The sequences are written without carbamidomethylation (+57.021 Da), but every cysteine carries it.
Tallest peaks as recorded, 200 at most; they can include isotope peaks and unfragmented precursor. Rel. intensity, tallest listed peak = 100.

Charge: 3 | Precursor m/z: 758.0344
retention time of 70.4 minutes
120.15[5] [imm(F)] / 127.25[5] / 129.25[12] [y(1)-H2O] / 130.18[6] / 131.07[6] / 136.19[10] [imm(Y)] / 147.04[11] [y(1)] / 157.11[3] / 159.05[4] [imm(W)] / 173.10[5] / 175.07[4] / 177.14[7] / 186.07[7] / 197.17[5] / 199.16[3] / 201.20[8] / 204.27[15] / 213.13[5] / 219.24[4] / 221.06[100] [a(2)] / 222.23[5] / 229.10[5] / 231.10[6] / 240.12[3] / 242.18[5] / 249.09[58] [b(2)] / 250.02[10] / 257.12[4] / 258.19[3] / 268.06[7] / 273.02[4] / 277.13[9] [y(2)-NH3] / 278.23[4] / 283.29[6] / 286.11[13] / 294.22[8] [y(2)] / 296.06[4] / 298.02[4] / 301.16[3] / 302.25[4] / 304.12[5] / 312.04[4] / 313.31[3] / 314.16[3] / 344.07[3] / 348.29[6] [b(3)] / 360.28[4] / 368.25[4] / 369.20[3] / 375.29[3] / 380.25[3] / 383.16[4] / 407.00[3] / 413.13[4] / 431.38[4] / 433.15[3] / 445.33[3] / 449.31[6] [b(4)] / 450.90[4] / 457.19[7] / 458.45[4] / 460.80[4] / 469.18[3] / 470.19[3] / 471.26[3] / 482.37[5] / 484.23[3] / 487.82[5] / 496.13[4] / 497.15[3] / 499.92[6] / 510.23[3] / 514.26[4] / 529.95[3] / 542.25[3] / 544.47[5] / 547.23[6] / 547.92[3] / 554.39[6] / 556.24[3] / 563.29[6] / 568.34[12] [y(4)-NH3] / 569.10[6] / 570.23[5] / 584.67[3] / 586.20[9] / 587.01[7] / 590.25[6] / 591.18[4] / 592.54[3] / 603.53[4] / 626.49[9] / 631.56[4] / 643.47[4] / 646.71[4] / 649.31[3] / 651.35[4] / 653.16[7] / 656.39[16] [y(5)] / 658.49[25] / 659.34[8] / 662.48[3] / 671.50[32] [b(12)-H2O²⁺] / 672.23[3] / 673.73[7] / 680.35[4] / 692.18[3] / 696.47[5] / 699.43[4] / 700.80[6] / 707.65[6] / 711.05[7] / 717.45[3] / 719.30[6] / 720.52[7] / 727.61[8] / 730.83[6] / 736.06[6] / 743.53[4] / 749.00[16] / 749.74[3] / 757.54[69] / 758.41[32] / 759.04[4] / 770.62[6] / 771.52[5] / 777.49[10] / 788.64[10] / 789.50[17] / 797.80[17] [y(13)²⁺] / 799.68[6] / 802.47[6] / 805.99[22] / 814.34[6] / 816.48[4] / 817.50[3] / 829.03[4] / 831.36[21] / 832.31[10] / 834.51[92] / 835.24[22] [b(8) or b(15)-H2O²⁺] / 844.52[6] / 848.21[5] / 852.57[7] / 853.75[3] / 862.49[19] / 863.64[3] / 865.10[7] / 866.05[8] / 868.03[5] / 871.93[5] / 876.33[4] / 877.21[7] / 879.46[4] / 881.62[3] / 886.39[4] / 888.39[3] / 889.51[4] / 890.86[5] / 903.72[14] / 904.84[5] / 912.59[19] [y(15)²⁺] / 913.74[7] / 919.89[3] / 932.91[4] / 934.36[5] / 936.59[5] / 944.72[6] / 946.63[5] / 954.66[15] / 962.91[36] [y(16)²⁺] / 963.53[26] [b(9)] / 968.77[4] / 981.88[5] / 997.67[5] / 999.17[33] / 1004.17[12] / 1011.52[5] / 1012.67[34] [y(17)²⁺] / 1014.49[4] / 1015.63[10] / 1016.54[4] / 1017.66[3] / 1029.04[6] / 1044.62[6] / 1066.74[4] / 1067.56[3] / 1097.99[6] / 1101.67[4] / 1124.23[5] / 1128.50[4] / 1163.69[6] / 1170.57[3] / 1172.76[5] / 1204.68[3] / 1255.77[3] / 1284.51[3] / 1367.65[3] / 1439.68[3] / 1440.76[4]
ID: TFVTTEVGQHQMWAAQYFK
Match probability: 0.99
Modifications: none
Chemical formula: C105H150N26O29S
Calculated monoisotopic mass: 2271.0783 Da
Intensity explained: 27%
Bond coverage: 8 of 18
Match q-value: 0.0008
Observed mass: 2271.081 Da
Order not fixed by the main ion series: T1-F2, T5-E6, V7-Q9, H10-A14, A15-Y17

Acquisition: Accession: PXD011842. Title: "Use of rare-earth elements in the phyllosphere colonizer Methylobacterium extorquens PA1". The biological source of the sample is Methylorubrum extorquens PA1. Recorded for this sample: strain: PA1; material: bacterial cells. The proteins had been digested by trypsin. MS instrument: Orbitrap Fusion | fragmentation: HCD. Fragment tolerance: 0.5 m/z.